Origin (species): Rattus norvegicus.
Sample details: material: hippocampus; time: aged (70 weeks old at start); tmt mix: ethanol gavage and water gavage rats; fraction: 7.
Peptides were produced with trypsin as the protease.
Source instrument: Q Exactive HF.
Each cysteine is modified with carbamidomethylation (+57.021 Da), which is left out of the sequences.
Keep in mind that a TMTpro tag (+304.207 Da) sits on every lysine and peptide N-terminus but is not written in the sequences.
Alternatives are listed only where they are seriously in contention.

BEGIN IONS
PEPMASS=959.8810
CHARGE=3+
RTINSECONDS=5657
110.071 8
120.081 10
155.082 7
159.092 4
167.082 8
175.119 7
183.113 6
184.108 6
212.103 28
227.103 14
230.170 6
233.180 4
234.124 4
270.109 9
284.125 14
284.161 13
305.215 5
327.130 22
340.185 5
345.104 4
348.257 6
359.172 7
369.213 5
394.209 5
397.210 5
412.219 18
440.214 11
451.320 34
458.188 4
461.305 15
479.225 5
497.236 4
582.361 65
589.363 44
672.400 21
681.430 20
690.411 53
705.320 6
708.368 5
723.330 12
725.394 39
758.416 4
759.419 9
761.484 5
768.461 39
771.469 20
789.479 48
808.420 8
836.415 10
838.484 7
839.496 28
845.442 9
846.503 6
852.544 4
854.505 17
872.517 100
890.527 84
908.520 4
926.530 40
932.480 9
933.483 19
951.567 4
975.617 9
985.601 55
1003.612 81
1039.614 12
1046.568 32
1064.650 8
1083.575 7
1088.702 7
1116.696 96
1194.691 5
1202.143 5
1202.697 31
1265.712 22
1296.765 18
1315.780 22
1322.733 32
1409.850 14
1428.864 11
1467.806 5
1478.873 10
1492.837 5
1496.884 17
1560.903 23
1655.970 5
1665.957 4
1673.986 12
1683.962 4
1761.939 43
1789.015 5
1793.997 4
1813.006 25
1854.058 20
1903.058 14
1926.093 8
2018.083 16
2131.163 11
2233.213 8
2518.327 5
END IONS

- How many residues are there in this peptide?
  23 amino acid residues.

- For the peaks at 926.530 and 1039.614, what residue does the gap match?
  The match is leucine or isoleucine (L/I): gap 113.084, residue mass 113.084.

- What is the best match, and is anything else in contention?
  GVQTVTLIPGDGIGPEISASVMK (confidence 0.99)

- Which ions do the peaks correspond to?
  451.320 y_1 +K
582.361 y_2 +M
681.430 y_3 +V
768.461 y_4 +S
839.496 y_5 +A
926.530 y_6 +S
1039.614 y_7 +I
1265.712 y_9 +PE
1322.733 y_10 +G
1492.837 y_12 +GI
1761.939 y_15 +PGD
461.305 b_2 +GV
589.363 b_3 +Q
690.411 b_4 +T
789.479 b_5 +V
890.527 b_6 +T
1003.612 b_7 +L
1116.696 b_8 +I
908.520 y_6-H2O
672.400 b_4-H2O
771.469 b_5-H2O
872.517 b_6-H2O
985.601 b_7-H2O
761.484 a_5
975.617 a_7
1088.702 a_8
155.082 int PG
227.103 int PE
270.109 int PGD
284.125 int GPE
327.130 int PGDG
340.185 int PEI
397.210 int IGPE
440.214 int PGDGI
497.236 int PGDGIG
305.215 whole tag

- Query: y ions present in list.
  y1, y2, y3, y4, y5, y6, y7, y9, y10, y12 and y15.

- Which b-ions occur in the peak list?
  b2, b3, b4, b5, b6, b7 and b8.